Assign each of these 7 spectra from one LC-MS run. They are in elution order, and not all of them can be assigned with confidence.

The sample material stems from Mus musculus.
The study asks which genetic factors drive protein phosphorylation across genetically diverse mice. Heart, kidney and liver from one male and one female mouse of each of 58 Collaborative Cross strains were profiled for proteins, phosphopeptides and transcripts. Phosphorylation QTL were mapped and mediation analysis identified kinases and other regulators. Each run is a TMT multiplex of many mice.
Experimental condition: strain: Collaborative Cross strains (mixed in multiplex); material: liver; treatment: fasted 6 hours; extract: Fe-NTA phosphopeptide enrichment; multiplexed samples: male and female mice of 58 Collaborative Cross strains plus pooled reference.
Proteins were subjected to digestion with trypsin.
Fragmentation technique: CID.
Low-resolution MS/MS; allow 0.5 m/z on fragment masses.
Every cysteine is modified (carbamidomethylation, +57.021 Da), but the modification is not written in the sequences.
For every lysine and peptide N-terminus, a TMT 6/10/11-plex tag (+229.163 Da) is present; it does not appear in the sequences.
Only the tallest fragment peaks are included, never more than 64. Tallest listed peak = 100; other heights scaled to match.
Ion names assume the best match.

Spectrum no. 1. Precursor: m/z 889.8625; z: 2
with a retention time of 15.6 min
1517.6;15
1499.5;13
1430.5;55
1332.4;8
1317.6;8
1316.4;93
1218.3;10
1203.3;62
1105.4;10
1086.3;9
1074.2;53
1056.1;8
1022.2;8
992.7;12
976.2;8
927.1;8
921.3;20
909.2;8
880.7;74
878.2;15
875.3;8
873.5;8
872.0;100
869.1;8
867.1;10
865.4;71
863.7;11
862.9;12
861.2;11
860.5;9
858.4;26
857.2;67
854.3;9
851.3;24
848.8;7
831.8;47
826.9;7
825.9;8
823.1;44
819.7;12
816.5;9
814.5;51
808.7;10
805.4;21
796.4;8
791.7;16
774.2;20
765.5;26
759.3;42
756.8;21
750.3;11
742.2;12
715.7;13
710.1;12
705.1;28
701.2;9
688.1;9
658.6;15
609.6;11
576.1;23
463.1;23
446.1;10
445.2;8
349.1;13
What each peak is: y3 at 349.1 | y4-NH3 at 446.1 | y4 at 463.1 | y5 at 576.1 | y6-NH3 at 688.1 | y6 at 705.1 | parent-H2O 2+ at 880.7 | y8 at 921.3 | b8-H3PO4 at 976.2 | y9 at 1022.2 | b8-H2O at 1056.1 | b8 at 1074.2 | b9-H3PO4 at 1105.4 | b9 at 1203.3 | b10 at 1316.4 | b11-H3PO4 at 1332.4 | b11 at 1430.5 | b12-H2O at 1499.5 | b12 at 1517.6
Leading candidate: SASS[Phospho]DTSEELNSQD, probability 0.45; alternatively SAS[Phospho]SDTSEELNSQD, probability 0.45; alternatively S[Phospho]ASSDTSEELNSQD, probability 0.05
Same sequence; the site is what is uncertain.
Precursor neutral mass: 1777.710 Da

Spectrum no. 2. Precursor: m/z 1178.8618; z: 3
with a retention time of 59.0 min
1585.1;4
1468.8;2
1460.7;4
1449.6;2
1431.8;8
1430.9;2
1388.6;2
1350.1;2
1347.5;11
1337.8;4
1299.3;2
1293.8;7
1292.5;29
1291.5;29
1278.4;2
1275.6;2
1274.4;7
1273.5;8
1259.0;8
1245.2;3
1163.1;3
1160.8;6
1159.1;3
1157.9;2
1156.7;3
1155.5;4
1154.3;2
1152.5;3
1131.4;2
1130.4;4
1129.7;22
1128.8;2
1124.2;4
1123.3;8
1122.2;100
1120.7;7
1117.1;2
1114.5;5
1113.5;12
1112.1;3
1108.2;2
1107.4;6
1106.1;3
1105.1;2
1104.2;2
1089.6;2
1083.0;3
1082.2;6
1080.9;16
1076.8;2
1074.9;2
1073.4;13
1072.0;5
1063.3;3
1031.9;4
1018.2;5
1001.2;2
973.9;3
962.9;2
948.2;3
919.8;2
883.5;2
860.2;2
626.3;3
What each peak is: y3 at 626.3 | y5 at 883.5 | y15 2+ or y16-H3PO4 2+ at 1073.4 | y16 2+ at 1122.2 | y20-H3PO4 2+ at 1245.2 | y19 2+ at 1259.0 | b12 at 1291.5 | b12 isotope at 1292.5 | y21 2+ at 1337.8 | b13 at 1388.6 | y23 2+ at 1431.8
Leading candidate: ANSIGSTSASSVPNTDDEDS[Phospho]DYQQESYK as its M+1 isotope, probability 0.20; alternatively ANSIGSTSASSVPNT[Phospho]DDEDSDYQQESYK as its M+1 isotope, probability 0.10; alternatively ANSIGSTSASSVPNTDDEDSDYQQES[Phospho]YK as its M+1 isotope, probability 0.10
Same sequence; the site is what is uncertain.
Precursor neutral mass: 3533.564 Da (M+1 peak)

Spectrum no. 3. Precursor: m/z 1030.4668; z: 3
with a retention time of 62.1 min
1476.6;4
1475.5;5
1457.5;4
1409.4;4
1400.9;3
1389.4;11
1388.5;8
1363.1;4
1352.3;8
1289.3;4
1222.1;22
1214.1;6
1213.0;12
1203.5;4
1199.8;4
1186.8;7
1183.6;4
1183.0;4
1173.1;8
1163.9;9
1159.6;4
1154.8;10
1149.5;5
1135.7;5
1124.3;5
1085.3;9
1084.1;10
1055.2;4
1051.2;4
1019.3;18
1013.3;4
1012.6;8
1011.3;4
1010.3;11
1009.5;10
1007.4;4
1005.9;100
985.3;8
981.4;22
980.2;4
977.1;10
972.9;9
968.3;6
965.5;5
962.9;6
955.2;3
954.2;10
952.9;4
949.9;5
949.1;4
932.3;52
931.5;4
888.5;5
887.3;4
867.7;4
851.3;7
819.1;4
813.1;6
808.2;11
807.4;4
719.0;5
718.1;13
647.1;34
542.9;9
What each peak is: y10 2+ at 542.9 | y5 at 647.1 | y6 at 718.1 | y6 isotope at 719.0 | y16 2+ at 808.2 | y7 at 819.1 | y17 2+ at 851.3 | b7-H3PO4 or b18-H3PO4 2+ at 954.2 | y21-H2O 2+ at 1010.3 | y21 2+ at 1019.3 | y10 at 1084.1 | b23-H3PO4 2+ at 1173.1 | b23-H2O 2+ at 1213.0 | b23 2+ at 1222.1 | b25 2+ at 1352.3 | b11 at 1388.5 | b12-H2O at 1457.5 | b12 at 1475.5 | b12 isotope at 1476.6
Leading candidate: PCPTEAS[Phospho]PPAASPSGDSSPPATAPYDPR, probability 0.55; alternatively PCPT[Phospho]EASPPAASPSGDSSPPATAPYDPR, probability 0.25; alternatively PCPTEASPPAAS[Phospho]PSGDSSPPATAPYDPR, probability 0.05
Same sequence; the site is what is uncertain.
Precursor neutral mass: 3088.379 Da

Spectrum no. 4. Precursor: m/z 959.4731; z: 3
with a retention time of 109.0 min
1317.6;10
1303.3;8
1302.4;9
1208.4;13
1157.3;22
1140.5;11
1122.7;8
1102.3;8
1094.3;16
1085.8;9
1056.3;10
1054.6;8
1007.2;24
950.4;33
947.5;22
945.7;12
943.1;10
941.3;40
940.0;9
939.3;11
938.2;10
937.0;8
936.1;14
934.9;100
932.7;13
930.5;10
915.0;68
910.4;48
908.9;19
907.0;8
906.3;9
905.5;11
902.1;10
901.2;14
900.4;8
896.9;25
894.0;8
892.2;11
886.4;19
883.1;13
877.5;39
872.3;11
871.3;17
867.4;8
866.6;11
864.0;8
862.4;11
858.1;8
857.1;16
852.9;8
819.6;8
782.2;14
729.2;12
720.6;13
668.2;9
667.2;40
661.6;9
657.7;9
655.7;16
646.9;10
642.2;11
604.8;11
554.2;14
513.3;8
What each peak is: b3 at 513.3 | y5 at 554.2 | y12 2+ at 604.8 | b4 at 642.2 | y13 2+ at 661.6 | y6 at 667.2 | y6 isotope at 668.2 | b12-H3PO4 2+ at 729.2 | y7 at 782.2 | y16 2+ at 819.6 | y24 3+ at 864.0 | b6 at 871.3 | b6 isotope at 872.3 | b15-H3PO4 2+ at 886.4 | b16-H3PO4 2+ at 915.0 | b7-NH3 at 941.3 | y9 at 950.4 | y10 at 1007.2 | b19-H3PO4 2+ at 1056.3 | y11 at 1094.3 | b9-H3PO4 at 1140.5 | y12 at 1208.4
Leading candidate: GLLETQSLS[Phospho]STELNSGPADLGNAHR, probability 0.35; alternatively GLLETQS[Phospho]LSSTELNSGPADLGNAHR, probability 0.25; alternatively GLLETQSLSS[Phospho]TELNSGPADLGNAHR, probability 0.20; alternatively GLLETQSLSST[Phospho]ELNSGPADLGNAHR, probability 0.10
Same sequence; the site is what is uncertain.
Precursor neutral mass: 2875.397 Da

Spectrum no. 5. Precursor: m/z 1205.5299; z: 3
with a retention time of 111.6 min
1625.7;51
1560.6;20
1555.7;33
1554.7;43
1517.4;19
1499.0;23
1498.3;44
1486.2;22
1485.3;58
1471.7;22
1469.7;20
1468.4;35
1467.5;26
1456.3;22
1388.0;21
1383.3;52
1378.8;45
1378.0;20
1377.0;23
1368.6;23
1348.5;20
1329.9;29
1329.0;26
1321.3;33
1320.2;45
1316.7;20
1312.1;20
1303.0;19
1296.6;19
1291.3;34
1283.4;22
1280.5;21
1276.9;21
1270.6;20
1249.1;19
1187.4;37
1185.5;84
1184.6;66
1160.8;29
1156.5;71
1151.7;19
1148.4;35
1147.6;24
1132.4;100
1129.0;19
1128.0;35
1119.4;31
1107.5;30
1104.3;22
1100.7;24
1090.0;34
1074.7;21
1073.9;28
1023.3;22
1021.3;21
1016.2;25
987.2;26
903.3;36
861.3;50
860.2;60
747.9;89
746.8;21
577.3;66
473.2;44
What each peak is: y2 at 473.2 | y8 2+ at 577.3 | y11 2+ at 747.9 | y5 at 860.2 | y14 2+ at 903.3 | y15 2+ at 987.2 | y17 2+ at 1073.9 | b19 2+ at 1104.3 | y18 2+ at 1147.6 | b20 2+ at 1187.4 | b22-H2O 2+ at 1270.6 | b24-H3PO4 2+ at 1329.0 | b24-H2O 2+ at 1368.6 | b12 at 1467.5 | b13 at 1554.7 | b13 isotope at 1555.7
Leading candidate: SSMSSCGSSGYFSSS[Phospho]PTLSS[Phospho]SPPVLCNPK as its M+1 isotope, probability 0.15; alternatively SSMSSCGSSGYFSSS[Phospho]PTLSSS[Phospho]PPVLCNPK as its M+1 isotope, probability 0.15; alternatively SSMSSCGSSGYFSSS[Phospho]PTLS[Phospho]SSPPVLCNPK as its M+1 isotope, probability 0.10
Same sequence; the site is what is uncertain.
Precursor neutral mass: 3613.568 Da (M+1 peak)

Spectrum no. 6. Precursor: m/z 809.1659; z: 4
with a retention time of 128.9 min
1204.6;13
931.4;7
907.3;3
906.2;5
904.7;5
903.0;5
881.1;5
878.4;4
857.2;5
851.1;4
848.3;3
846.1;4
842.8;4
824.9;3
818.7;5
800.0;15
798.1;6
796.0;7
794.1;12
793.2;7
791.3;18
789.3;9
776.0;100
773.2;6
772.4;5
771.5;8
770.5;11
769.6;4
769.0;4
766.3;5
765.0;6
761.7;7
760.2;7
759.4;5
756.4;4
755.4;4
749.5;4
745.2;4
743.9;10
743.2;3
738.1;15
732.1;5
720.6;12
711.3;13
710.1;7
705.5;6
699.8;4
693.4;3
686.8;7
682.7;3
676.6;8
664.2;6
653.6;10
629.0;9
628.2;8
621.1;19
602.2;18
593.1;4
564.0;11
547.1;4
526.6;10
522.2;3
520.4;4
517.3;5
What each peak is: y4 at 522.2 | b6 2+ at 564.0 | b12 3+ at 602.2 | b13 3+ at 621.1 | b14 3+ at 653.6 | b9 2+ at 720.6 | b16 3+ at 738.1 | b17-H3PO4 3+ at 743.9 | b10 2+ at 789.3
Leading candidate: EKPELAEPSHLNGPSS[Phospho]DLEAAFLSR as its M+1 isotope, probability 0.45; alternatively EKPELAEPSHLNGPS[Phospho]SDLEAAFLSR as its M+1 isotope, probability 0.40
Same sequence; the site is what is uncertain.
Precursor neutral mass: 3232.634 Da (M+1 peak)

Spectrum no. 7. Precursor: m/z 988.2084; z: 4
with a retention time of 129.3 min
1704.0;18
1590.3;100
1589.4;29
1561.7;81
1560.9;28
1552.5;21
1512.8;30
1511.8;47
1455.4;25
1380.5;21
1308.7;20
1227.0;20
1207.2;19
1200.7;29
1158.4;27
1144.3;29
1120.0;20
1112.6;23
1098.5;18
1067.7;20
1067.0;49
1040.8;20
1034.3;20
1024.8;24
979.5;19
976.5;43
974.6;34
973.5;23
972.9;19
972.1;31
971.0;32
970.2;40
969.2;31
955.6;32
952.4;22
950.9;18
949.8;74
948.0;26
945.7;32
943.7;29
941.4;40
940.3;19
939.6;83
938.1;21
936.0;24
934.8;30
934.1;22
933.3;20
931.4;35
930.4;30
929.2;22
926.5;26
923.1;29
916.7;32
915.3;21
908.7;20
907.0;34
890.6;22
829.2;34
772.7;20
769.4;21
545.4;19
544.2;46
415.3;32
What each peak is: a2 or y6 2+ at 415.3 | y3 at 544.2 | y3 isotope at 545.4 | y6 at 829.2 | b15 2+ at 934.1 | b7 at 969.2 | b17-H2O 2+ at 1024.8 | b17 2+ at 1034.3 | b18 2+ at 1098.5 | y20 2+ at 1207.2 | b26-H3PO4 2+ at 1511.8 | b26 2+ at 1560.9 | b27 2+ at 1589.4
Leading candidate: GREDPGQVSSFFNSEEAES[Phospho]GEDEDIVGPMPAK as its M+1 isotope, probability 0.30; alternatively ADTDHPPRGAQGEPHTMAPNGPSATGLAAPQSSSSS[Phospho]R, probability 0.15
Another sequence also explains some of the peaks.
Precursor neutral mass: 3948.804 Da (M+1 peak)